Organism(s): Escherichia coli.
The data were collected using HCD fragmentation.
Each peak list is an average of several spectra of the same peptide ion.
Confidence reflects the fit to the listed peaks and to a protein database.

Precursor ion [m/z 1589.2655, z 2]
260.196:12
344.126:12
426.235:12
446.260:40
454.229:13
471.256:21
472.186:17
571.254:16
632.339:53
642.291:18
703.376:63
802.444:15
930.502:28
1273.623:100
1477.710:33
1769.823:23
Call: VGNSLVDAFTLQYYEGFPMDQVAWGEIK
Estimated confidence: 90%
PTMs: none | Monoisotopic mass: 3176.5165 Da | Backbone bonds with an ion: 10 of 27 | Source protein: Glucose-1-phosphatase (agp, P19926) | Residues: 227-254
Annotated peaks:
260.196:12 "y2"
344.126:12 "int. PMD"
426.235:12 "unassigned"
446.260:40 "y4"
454.229:13 "b5-NH3"
471.256:21 "b5"
472.186:17 "int. PMDQ"
571.254:16 "int. PMDQV"
632.339:53 "y5"
642.291:18 "int. PMDQVA"
703.376:63 "y6"
802.444:15 "y7"
930.502:28 "y8"
1273.623:100 "y11"
1477.710:33 "y13"
1769.823:23 "y15"